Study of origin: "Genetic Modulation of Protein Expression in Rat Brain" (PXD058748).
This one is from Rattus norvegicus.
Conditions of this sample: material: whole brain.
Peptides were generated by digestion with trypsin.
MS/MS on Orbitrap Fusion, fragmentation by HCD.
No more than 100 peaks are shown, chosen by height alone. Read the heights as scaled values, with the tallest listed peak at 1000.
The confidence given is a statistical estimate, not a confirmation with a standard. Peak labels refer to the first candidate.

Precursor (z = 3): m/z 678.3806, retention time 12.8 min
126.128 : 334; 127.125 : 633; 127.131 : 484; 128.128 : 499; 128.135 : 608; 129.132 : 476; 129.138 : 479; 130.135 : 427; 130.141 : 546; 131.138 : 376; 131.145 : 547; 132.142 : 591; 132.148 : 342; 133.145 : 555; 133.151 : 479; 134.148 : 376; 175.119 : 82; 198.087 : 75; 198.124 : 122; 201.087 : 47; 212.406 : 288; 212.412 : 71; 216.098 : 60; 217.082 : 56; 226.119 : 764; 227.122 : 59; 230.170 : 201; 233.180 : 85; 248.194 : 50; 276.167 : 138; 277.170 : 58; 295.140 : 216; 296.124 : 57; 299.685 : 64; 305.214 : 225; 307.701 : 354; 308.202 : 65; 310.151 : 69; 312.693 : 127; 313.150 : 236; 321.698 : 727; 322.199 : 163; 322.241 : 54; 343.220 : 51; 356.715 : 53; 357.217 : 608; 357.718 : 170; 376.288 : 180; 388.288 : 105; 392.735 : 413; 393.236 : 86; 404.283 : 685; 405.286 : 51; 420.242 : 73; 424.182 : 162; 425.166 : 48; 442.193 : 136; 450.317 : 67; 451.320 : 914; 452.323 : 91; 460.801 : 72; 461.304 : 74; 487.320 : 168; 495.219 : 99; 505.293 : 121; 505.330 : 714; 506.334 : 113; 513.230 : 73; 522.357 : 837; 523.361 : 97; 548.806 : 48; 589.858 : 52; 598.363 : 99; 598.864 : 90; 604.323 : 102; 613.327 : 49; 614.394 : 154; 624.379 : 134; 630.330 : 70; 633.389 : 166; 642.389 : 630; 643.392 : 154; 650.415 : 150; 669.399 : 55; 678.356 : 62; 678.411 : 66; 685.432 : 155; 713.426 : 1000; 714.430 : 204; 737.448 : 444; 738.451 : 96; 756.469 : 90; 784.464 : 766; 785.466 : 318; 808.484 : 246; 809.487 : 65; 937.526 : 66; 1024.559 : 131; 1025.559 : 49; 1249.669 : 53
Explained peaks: 451.320 y1; 522.357 y2; 650.415 y3; 737.448 y4; 808.484 y5; 937.526 y6; 1024.559 y7; 1249.669 y9; 404.283 b1; 505.330 b2; 642.389 b3; 321.698 b3^2; 713.426 b4; 357.217 b4^2; 784.464 b5; 392.735 b5^2; 505.293 b7^2; 548.806 b8^2; 613.327 b9^2; 633.389 y3-17; 487.320 b2-18; 624.379 b3-18; 312.693 b3-18^2; 604.323 b9-18^2; 376.288 a1; 614.394 a3; 685.432 a4; 756.469 a5; 198.087 int QS-18; 198.124 int PQ-28; 201.087 int EA; 216.098 int QS; 217.082 int SE; 226.119 int PQ; 295.140 int PQS-18; 310.151 int THA; 313.150 int PQS; 442.193 int PQSE; 513.230 int PQSEA; 305.214 whole tag; 126.128 tag reporter; 127.125 tag reporter; 127.131 tag reporter; 128.128 tag reporter; 128.135 tag reporter; 129.132 tag reporter; 129.138 tag reporter; 130.135 tag reporter; 130.141 tag reporter; 131.138 tag reporter; 131.145 tag reporter; 132.142 tag reporter; 132.148 tag reporter; 133.145 tag reporter; 133.151 tag reporter; 134.148 tag reporter; 227.122 int PQ iso1; 322.199 b3^2 iso1; 357.718 b4^2 iso1; 393.236 b5^2 iso1; 405.286 b1 iso1; 452.323 y1 iso1; 506.334 b2 iso1; 523.361 y2 iso1; 643.392 b3 iso1; 714.430 b4 iso1; 738.451 y4 iso1; 785.466 b5 iso1; 809.487 y5 iso1; 1025.559 y7 iso1
Top hit: [+304.2071]-VTHAAPQSEASQAK[+304.2071] (confidence 0.99)
Modified residues: a TMTpro tag on the N-terminus and a TMTpro tag on K14
Monoisotopic mass: 2032.1198 Da
Cleavages seen: 12 of 13
Protein: Neuron navigator 3 (Nav3, A0A8I6ANV3)
Species: Rattus norvegicus
Observed mass: 2032.120 Da
Order taken from the database: P6-Q7